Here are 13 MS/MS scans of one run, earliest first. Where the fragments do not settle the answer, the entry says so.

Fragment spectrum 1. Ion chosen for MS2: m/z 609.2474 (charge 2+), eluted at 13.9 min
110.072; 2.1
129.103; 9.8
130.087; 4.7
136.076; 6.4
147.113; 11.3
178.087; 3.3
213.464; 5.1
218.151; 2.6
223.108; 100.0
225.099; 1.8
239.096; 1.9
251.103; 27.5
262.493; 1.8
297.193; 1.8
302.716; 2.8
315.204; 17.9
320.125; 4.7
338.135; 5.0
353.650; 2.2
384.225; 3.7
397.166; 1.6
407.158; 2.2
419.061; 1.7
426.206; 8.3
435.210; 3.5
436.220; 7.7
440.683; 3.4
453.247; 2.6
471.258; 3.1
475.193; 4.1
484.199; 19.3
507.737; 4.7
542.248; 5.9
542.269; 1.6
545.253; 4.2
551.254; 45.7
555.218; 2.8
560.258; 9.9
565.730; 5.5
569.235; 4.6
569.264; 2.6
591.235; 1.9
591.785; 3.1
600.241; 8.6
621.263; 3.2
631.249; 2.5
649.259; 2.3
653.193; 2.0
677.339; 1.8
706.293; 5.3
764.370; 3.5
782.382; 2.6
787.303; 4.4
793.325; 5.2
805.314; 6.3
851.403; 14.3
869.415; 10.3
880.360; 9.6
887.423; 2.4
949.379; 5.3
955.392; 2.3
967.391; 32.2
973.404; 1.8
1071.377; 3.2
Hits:
1) SYSSSHSS(+79.97)PAK (95%)
2) SYSSSHS(+79.97)SPAK (5%)
Chemical formula: C47H73N14O22P; Theoretical neutral mass: 1216.4761 Da; Explained intensity: 72%; Neutral mass: 1216.480 Da
Peak labels for the leading candidate:
* 110.072 = immonium H
* 129.103 = y1-H2O
* 130.087 = y1-NH3
* 136.076 = immonium Y
* 147.113 = y1
* 218.151 = y2
* 223.108 = a2
* 225.099 = SH internal
* 251.103 = b2
* 297.193 = y3-H2O
* 315.204 = y3
* 320.125 = b3-H2O
* 338.135 = b3
* 353.650 = y6(2+)
* 384.225 = y4-H3PO4
* 397.166 = y7(2+)
* 407.158 = b4-H2O
* 435.210 = y9-H3PO4(2+)
* 440.683 = y8(2+)
* 471.258 = y5-H3PO4
* 475.193 = y9-H2O(2+)
* 484.199 = y9(2+)
* 560.258 = p-H3PO4(2+)
* 565.730 = y10(2+)
* 569.235 = y5
* 600.241 = p-H2O(2+)
* 621.263 = a6
* 631.249 = b6-H2O
* 649.259 = b6
* 706.293 = y6
* 782.382 = y8-H3PO4
* 793.325 = y7
* 805.314 = b8-H3PO4
* 869.415 = y9-H3PO4
* 880.360 = y8
* 949.379 = y9-H2O
* 967.391 = y9
* 973.404 = b10-H3PO4
* 1071.377 = b10

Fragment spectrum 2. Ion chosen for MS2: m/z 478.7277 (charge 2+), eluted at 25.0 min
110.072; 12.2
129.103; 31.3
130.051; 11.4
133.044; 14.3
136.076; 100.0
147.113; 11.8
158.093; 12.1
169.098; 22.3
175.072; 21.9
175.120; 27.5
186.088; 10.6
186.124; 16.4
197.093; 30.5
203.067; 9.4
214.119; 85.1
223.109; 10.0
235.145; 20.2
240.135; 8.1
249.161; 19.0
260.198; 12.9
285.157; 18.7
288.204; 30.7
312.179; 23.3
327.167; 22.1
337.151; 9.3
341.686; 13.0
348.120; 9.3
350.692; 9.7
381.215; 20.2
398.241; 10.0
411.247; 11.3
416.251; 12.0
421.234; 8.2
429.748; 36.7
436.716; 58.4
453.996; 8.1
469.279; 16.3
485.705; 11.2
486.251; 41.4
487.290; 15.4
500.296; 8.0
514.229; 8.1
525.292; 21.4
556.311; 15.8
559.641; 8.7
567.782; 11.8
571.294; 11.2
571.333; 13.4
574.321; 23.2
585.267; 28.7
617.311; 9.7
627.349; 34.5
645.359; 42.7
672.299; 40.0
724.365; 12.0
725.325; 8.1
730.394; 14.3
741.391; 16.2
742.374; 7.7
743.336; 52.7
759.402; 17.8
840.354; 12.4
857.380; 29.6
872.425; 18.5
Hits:
1) VNASASS(+79.97)LK (65%)
2) VNASAS(+79.97)SLK (30%)
Neutral mass: 955.441 Da
Peak labels for the leading candidate:
* 129.103 = y1-H2O
* 147.113 = y1
* 186.124 = a2
* 197.093 = b2-NH3
* 214.119 = b2
* 260.198 = y2
* 285.157 = b3
* 416.251 = y4-H3PO4
* 487.290 = y5-H3PO4
* 514.229 = y4
* 574.321 = y6-H3PO4
* 585.267 = y5
* 645.359 = y7-H3PO4
* 672.299 = y6
* 725.325 = y7-H2O
* 743.336 = y7
* 759.402 = y8-H3PO4
* 840.354 = y8-NH3
* 857.380 = y8

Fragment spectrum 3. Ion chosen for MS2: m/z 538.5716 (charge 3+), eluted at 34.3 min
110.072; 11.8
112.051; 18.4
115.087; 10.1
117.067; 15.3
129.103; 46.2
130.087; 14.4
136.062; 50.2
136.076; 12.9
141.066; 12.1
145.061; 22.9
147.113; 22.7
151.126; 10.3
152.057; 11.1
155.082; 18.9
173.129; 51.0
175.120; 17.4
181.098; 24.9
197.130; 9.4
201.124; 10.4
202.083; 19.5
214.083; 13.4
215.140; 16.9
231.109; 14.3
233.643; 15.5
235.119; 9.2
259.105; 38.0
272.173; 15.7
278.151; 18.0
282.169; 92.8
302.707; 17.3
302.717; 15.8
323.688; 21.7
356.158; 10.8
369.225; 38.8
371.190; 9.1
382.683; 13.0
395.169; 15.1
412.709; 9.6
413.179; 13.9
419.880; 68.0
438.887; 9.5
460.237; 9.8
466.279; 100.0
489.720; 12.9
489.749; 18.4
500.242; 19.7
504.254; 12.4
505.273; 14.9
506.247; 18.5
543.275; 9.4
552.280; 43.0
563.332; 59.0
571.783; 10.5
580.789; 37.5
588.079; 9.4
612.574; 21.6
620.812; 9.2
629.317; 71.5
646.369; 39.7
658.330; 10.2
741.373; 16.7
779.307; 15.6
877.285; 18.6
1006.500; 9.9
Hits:
1) SGGGPGPSGSET(+79.97)PPPPR (98%)
Chemical formula: C64H101N20O27P; Theoretical neutral mass: 1612.6883 Da; Explained intensity: 50%; Neutral mass: 1612.693 Da
Peak labels:
* 117.067 = a2
* 145.061 = b2
* 155.082 = GP internal
* 175.120 = y1
* 202.083 = b3
* 231.109 = a4
* 233.643 = y4(2+)
* 259.105 = b4
* 272.173 = y2
* 282.169 = y5(2+)
* 323.688 = y6-H3PO4(2+)
* 356.158 = b5
* 369.225 = y3
* 395.169 = b6-H2O
* 413.179 = b6
* 460.237 = y9-H3PO4(2+)
* 466.279 = y4
* 552.280 = y11-H3PO4(2+)
* 563.332 = y5
* 580.789 = y12-H3PO4(2+)
* 629.317 = y13-H3PO4(2+)
* 646.369 = y6-H3PO4
* 1006.500 = y10-H3PO4

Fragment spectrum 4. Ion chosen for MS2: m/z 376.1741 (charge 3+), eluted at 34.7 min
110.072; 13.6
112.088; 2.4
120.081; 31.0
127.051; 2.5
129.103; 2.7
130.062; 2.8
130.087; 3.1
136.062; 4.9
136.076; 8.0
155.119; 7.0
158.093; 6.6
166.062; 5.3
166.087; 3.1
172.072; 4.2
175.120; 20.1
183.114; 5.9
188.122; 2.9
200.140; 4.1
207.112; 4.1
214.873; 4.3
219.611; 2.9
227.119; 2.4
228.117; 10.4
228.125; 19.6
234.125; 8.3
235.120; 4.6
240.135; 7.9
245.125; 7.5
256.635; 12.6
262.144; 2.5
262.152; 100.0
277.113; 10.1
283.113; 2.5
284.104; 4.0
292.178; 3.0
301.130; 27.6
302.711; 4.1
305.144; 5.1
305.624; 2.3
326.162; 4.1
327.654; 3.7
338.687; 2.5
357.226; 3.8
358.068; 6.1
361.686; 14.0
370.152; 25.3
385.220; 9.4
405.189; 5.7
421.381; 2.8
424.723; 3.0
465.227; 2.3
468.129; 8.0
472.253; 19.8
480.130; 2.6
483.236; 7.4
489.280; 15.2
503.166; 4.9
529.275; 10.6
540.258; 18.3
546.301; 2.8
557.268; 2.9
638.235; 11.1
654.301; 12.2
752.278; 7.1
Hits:
1) YHS(+79.97)LGNISR (99%)
Chemical formula: C45H72N15O17P; Theoretical neutral mass: 1125.4968 Da; Explained intensity: 58%; Neutral mass: 1125.500 Da
Peak labels:
* 110.072 = immonium H
* 112.088 = immonium R-NH3
* 136.076 = immonium Y
* 158.093 = y1-NH3
* 172.072 = GN internal
* 175.120 = y1
* 188.122 = y3(2+)
* 245.125 = y2-NH3
* 262.152 = y2
* 301.130 = b2
* 327.654 = b6-H3PO4(2+)
* 357.226 = y3-H2O
* 370.152 = b3-H3PO4
* 468.129 = b3
* 472.253 = y4-NH3
* 483.236 = b4-H3PO4
* 489.280 = y4
* 529.275 = y5-NH3
* 540.258 = b5-H3PO4
* 546.301 = y5
* 638.235 = b5
* 654.301 = b6-H3PO4
* 752.278 = b6

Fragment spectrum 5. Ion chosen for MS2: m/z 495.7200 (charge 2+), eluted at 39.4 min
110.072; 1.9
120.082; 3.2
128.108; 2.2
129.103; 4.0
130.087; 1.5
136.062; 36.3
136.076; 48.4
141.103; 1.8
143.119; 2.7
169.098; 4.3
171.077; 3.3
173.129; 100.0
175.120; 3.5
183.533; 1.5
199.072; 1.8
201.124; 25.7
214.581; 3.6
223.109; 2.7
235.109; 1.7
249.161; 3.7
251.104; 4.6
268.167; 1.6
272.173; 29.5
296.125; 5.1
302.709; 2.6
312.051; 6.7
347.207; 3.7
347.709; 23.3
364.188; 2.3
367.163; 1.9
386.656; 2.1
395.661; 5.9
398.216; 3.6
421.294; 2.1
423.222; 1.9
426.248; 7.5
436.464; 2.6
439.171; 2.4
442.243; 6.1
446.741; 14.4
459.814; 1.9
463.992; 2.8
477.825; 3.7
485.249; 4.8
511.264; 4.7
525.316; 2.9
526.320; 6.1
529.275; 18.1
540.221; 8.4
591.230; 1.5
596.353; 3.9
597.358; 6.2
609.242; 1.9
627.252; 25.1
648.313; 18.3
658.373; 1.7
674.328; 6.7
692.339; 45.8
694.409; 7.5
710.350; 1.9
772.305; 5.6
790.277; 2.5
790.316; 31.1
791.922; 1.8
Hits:
1) SLYSTS(+79.97)PR (98%)
Chemical formula: C39H64N11O17P; Theoretical neutral mass: 989.4219 Da; Explained intensity: 62%; Neutral mass: 989.425 Da
Peak labels:
* 136.076 = immonium Y
* 173.129 = a2
* 175.120 = y1
* 201.124 = b2
* 223.109 = YS-CO internal
* 251.104 = YS internal
* 272.173 = y2
* 364.188 = b3
* 386.656 = y6-H2O(2+)
* 395.661 = y6(2+)
* 439.171 = y3
* 442.243 = y4-H3PO4
* 529.275 = y5-H3PO4
* 540.221 = y4
* 609.242 = y5-H2O
* 627.252 = y5
* 692.339 = y6-H3PO4
* 772.305 = y6-H2O
* 790.316 = y6

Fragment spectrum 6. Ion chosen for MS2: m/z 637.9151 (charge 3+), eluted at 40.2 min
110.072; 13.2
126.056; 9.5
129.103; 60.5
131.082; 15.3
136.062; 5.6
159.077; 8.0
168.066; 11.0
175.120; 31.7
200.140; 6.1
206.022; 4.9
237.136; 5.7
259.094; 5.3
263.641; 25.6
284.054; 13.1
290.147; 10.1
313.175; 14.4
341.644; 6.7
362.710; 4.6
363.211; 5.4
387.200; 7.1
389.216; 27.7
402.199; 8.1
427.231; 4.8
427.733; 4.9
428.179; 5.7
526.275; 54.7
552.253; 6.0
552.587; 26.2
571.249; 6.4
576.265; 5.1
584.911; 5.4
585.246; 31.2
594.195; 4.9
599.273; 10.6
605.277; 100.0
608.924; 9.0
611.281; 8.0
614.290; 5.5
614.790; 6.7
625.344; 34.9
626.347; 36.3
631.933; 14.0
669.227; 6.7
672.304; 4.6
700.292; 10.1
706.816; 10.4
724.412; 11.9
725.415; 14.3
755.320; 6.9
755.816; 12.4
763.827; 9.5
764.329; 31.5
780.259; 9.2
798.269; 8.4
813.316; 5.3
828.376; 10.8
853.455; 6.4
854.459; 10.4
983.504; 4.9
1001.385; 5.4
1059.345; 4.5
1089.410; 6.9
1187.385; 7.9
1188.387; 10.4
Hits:
1) GAPSQDDESGGIEDS(+79.97)PDR (90%)
Chemical formula: C71H111N22O38P; Theoretical neutral mass: 1910.7167 Da; Explained intensity: 11%; Neutral mass: 1910.723 Da
Peak labels:
* 175.120 = y1
* 290.147 = y2
* 387.200 = y3
* 571.249 = y5-H3PO4
* 669.227 = y5
* 700.292 = y6-H3PO4
* 780.259 = y6-H2O
* 798.269 = y6
* 1001.385 = b11

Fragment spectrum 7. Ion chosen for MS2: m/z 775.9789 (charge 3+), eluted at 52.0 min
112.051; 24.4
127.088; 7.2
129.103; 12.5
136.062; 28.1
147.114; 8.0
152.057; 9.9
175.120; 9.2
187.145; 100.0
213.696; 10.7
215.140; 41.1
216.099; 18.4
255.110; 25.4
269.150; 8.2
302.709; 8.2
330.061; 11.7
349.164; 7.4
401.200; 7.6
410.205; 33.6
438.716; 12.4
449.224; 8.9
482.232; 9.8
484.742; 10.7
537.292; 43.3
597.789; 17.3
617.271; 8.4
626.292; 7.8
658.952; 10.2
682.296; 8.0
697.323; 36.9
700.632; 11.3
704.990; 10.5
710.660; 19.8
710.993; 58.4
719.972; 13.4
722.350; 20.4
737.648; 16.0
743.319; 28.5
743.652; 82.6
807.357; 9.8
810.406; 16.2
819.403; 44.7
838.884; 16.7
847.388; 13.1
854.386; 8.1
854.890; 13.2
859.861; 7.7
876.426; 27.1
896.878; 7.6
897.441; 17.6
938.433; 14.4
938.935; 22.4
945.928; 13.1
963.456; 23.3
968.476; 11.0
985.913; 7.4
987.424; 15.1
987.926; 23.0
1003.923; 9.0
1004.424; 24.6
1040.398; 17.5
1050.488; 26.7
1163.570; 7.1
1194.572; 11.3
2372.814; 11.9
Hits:
1) AGGS(+79.97)PASYHGS(+79.97)PEASLC(+57.02)PQHR (95%)
Chemical formula: C90H138N30O37P2S; Theoretical neutral mass: 2324.9035 Da; Explained intensity: 29%; Neutral mass: 2324.915 Da
Peak labels:
* 175.120 = y1
* 255.110 = b4-H3PO4
* 269.150 = y4(2+)
* 349.164 = y5(2+)
* 449.224 = y7(2+)
* 484.742 = y8(2+)
* 537.292 = y4
* 597.789 = y10(2+)
* 697.323 = y5
* 743.319 = p-H3PO4(3+)
* 810.406 = y6
* 854.386 = y15-H3PO4(2+)
* 854.890 = y15-H3PO4(2+) 13C
* 859.861 = y14(2+)
* 897.441 = y7
* 938.433 = y17-H3PO4(2+)
* 938.935 = y17-H3PO4(2+) 13C
* 968.476 = y8
* 987.424 = y17(2+)
* 987.926 = y17(2+) 13C
* 1194.572 = y10

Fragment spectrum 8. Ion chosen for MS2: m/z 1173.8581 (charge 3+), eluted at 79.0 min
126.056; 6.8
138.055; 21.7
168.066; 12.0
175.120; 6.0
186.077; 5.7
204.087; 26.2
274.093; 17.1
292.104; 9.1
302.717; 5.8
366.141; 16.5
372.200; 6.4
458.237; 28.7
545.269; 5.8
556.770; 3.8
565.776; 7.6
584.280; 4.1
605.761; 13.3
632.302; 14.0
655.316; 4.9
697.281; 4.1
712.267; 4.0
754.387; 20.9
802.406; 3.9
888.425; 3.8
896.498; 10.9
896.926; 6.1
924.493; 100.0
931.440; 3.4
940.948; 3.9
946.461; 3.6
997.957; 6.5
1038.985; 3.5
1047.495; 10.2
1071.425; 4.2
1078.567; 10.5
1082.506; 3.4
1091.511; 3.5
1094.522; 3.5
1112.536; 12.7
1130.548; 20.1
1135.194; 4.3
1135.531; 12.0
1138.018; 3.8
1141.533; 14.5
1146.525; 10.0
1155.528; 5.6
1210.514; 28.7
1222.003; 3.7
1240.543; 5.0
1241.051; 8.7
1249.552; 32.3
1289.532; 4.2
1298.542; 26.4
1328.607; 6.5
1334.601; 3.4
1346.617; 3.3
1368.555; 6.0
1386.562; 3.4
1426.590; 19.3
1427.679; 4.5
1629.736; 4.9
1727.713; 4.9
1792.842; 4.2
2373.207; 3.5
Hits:
1) SAGRPDAVGLPGPGGSEDTASDVSEPS(+79.97)GSAVSSPGER (80%)
2) SAGRPDAVGLPGPGGSEDTASDVSEPSGS(+79.97)AVSSPGER (10%)
Neutral mass: 3518.552 Da
Peak labels for the leading candidate:
* 175.120 = y1
* 372.200 = b4
* 458.237 = y4
* 545.269 = y5
* 556.770 = y12-H3PO4(2+)
* 584.280 = b6
* 605.761 = y12(2+)
* 632.302 = y6
* 655.316 = b7
* 754.387 = b8
* 802.406 = y8
* 896.498 = a10
* 896.926 = b20(2+)
* 924.493 = b10
* 931.440 = b21-H2O(2+)
* 946.461 = y10
* 997.957 = b22(2+)
* 1038.985 = b23-NH3(2+)
* 1047.495 = b23(2+)
* 1078.567 = b12
* 1112.536 = y12-H3PO4
* 1146.525 = b25-H2O(2+)
* 1155.528 = b25(2+)
* 1210.514 = y12
* 1249.552 = y27-H3PO4(2+)
* 1289.532 = y27-H2O(2+)
* 1298.542 = y27(2+)
* 1328.607 = y14-H3PO4
* 1334.601 = y29-H3PO4(2+)
* 1426.590 = y14
* 1427.679 = y15-H3PO4
* 1629.736 = y17-H3PO4
* 1727.713 = y17
* 1792.842 = b20

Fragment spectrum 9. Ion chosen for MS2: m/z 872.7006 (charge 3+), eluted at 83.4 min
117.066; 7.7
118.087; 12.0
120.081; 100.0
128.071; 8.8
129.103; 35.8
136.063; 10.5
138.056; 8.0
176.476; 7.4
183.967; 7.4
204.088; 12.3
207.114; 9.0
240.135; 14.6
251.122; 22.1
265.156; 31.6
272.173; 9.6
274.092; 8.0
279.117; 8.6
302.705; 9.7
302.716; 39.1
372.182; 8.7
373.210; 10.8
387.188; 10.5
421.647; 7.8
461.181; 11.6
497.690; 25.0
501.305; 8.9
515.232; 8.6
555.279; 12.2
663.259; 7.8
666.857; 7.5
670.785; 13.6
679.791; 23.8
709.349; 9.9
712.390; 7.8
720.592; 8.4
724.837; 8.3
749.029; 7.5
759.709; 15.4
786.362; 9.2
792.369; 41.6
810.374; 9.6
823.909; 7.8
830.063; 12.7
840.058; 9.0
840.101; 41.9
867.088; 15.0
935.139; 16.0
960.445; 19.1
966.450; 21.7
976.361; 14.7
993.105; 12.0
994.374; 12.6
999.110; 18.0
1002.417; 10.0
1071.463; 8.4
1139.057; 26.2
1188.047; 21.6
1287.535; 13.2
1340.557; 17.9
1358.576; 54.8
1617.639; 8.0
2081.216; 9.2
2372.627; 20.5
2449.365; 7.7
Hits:
1) EKEPAEGNESSEAPS(+79.97)PVNAM(+15.99)NSFV (85%)
Chemical formula: C105H163N28O46PS; Theoretical neutral mass: 2615.0735 Da; Explained intensity: 32%; Neutral mass: 2615.080 Da
Peak labels:
* 118.087 = y1
* 120.081 = immonium F
* 240.135 = b2-H2O
* 265.156 = y2
* 387.188 = b3
* 461.181 = PS(+79.97)PV internal
* 555.279 = b5
* 670.785 = b13-H2O(2+)
* 679.791 = b13(2+)
* 1002.417 = b19(2+)
* 1071.463 = b10
* 1287.535 = b12
* 1340.557 = b13-H2O
* 1358.576 = b13

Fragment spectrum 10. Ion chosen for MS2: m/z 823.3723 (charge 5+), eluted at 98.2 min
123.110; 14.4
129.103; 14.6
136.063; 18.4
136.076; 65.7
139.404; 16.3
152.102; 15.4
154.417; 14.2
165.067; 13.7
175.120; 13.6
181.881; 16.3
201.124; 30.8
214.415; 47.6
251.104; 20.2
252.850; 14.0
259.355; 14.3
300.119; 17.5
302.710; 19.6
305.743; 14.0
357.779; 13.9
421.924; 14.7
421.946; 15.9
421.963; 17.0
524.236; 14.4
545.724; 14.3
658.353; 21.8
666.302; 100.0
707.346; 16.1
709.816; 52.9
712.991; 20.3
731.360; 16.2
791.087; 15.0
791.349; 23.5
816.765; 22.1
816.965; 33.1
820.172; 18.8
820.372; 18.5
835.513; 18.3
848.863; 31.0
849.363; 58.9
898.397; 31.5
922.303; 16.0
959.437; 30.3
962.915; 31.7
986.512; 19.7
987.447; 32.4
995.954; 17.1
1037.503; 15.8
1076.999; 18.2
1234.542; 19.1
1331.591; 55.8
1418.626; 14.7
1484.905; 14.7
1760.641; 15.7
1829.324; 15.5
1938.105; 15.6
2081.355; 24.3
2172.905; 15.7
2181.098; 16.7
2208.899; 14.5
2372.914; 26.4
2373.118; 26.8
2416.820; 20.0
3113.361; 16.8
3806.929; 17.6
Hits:
1) QS(+79.97)PDHPTVGAGVLHITENGPTEVDYSPSDMQDSSLSHK (45%)
2) QSPDHPT(+79.97)VGAGVLHITENGPTEVDYSPSDMQDSSLSHK (15%)
Neutral mass: 4111.825 Da
Peak labels for the leading candidate:
* 129.103 = y1-H2O
* 136.076 = immonium Y
* 300.119 = PSD internal
* 658.353 = y6
* 666.302 = y12(2+)
* 709.816 = y13(2+)
* 791.349 = y14(2+)
* 848.863 = y15(2+)
* 849.363 = y15(2+) 13C
* 898.397 = y16(2+)
* 962.915 = y17(2+)
* 987.447 = b19-NH3(2+)
* 995.954 = b19(2+)
* 1234.542 = y11
* 1331.591 = y12
* 1418.626 = y13

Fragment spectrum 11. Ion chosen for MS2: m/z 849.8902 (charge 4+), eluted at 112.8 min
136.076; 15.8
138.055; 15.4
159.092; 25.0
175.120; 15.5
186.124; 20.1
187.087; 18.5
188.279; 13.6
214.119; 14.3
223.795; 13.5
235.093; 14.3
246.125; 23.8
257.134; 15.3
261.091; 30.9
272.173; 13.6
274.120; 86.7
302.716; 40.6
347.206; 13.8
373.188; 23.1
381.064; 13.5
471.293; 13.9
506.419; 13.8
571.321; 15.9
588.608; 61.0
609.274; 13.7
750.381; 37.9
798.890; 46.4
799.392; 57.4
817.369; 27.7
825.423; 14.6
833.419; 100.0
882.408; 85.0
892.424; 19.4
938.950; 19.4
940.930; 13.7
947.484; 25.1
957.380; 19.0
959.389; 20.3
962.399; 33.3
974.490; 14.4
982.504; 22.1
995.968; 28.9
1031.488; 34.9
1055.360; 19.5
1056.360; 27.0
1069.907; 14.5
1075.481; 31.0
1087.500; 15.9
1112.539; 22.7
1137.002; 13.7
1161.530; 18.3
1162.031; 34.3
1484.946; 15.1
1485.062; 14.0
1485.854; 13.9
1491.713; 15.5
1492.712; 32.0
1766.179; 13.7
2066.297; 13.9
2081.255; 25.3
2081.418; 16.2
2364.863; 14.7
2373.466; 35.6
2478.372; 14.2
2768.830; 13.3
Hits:
1) NVGNNSFNDIMEANLPS(+79.97)PSPKPTPSSDMTVR (85%)
Chemical formula: C139H223N40O53PS2; Theoretical neutral mass: 3395.5163 Da; Explained intensity: 38%; Neutral mass: 3395.532 Da
Peak labels:
* 175.120 = y1
* 186.124 = a2
* 214.119 = b2
* 588.608 = y16(3+)
* 750.381 = y14(2+)
* 833.419 = y16-H3PO4(2+)
* 882.408 = y16(2+)
* 892.424 = y8
* 938.950 = y17(2+)
* 962.399 = b9
* 982.504 = y19-H3PO4(2+)
* 995.968 = y18(2+)
* 1031.488 = y19(2+)
* 1075.481 = b10
* 1087.500 = y20-NH3(2+)
* 1112.539 = y21-H3PO4(2+)
* 1161.530 = y21(2+)
* 1162.031 = y21(2+) 13C

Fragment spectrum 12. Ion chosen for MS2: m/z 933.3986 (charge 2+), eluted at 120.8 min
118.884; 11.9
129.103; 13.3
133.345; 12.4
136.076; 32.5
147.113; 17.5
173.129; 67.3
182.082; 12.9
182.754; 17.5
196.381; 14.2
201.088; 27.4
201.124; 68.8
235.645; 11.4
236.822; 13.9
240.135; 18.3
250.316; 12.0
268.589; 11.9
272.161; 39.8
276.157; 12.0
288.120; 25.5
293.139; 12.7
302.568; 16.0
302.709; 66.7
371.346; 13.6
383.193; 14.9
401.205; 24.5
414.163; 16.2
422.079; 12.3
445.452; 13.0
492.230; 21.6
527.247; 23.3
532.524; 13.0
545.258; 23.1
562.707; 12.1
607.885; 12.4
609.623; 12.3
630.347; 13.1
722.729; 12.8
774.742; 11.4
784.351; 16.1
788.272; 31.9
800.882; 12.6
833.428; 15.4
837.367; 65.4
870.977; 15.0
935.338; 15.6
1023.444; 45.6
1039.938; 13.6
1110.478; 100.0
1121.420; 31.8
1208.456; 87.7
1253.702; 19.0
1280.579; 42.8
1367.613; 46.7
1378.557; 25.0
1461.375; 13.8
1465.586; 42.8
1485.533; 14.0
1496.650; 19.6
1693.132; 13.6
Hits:
1) SLAESGLSWFS(+79.97)ESEEK (90%)
2) SLAESGLSWFSES(+79.97)EEK (5%)
Chemical formula: C78H117N18O33P; Theoretical neutral mass: 1864.7768 Da; Explained intensity: 64%; Neutral mass: 1864.783 Da
Peak labels for the leading candidate:
* 129.103 = y1-H2O
* 147.113 = y1
* 173.129 = a2
* 201.088 = AE internal
* 201.124 = b2
* 272.161 = b3
* 276.157 = y2
* 288.120 = AES internal
* 383.193 = b4-H2O
* 401.205 = b4
* 492.230 = y4
* 527.247 = b6-H2O
* 545.258 = b6
* 784.351 = y14-H3PO4(2+)
* 788.272 = y6
* 837.367 = y7-H3PO4
* 935.338 = y7
* 1023.444 = y8-H3PO4
* 1110.478 = y9-H3PO4
* 1121.420 = y8
* 1208.456 = y9
* 1280.579 = y11-H3PO4
* 1367.613 = y12-H3PO4
* 1378.557 = y11
* 1465.586 = y12
* 1496.650 = y13-H3PO4

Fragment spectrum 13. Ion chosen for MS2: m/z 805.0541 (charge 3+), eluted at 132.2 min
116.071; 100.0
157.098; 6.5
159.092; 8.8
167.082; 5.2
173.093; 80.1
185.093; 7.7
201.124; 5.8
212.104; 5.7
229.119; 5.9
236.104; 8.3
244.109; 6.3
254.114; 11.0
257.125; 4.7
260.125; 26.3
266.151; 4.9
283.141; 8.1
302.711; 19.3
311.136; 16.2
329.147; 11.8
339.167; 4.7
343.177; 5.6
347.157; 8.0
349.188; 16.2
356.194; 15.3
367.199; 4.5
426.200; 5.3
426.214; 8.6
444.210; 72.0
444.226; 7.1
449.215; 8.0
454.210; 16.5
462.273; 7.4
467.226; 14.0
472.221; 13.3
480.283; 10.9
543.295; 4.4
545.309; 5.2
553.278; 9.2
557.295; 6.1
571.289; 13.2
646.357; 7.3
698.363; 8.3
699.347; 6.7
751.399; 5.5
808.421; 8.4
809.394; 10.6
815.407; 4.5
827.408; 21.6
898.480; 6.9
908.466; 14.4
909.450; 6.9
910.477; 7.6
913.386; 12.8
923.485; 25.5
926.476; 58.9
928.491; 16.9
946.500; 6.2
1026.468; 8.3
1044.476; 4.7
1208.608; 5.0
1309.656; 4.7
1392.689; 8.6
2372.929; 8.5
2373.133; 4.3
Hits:
1) EVGWVQQVPNATT(+79.97)PPATLPSSGP (95%)
Chemical formula: C104H162N27O37P; Theoretical neutral mass: 2412.1363 Da; Explained intensity: 75%; Neutral mass: 2412.140 Da
Peak labels:
* 116.071 = y1
* 157.098 = VG internal
* 159.092 = immonium W
* 167.082 = PS-H2O internal
* 173.093 = y2
* 185.093 = PS internal
* 201.124 = a2
* 212.104 = PN internal
* 229.119 = b2
* 244.109 = GW internal
* 257.125 = QQ internal
* 260.125 = y3
* 266.151 = PPA internal
* 283.141 = PNA internal
* 329.147 = y4-H2O
* 343.177 = VGW internal
* 347.157 = y4
* 356.194 = VQQ internal
* 367.199 = PPAT internal
* 426.200 = y5-H2O
* 444.210 = y5
* 444.226 = a4
* 454.210 = b4-H2O
* 472.221 = b4
* 480.283 = PPATL internal
* 543.295 = a5
* 553.278 = b5-H2O
* 557.295 = y6
* 571.289 = b5
* 699.347 = b6
* 808.421 = y9-H2O
* 809.394 = b7-H2O
* 827.408 = b7
* 898.480 = a8
* 908.466 = b8-H2O
* 909.450 = b8-NH3
* 923.485 = y10
* 926.476 = b8
* 1208.608 = b11
* 1309.656 = b12
* 1392.689 = b13-H3PO4

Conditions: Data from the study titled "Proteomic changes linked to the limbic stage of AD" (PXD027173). Sample origin: Homo sapiens. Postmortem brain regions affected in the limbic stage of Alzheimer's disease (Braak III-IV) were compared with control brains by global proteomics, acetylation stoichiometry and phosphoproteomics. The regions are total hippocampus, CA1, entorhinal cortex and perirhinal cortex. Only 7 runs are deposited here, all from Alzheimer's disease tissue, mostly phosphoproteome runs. Sample conditions: material: brain tissue, perirhinal cortex; clinical group: Alzheimer's disease (Braak stage III-IV); extract: Fe(III)-IMAC phosphopeptide enrichment. The proteins were cleaved with trypsin. The fragmentation method was HCD, and the measurements were made on Q Exactive HF.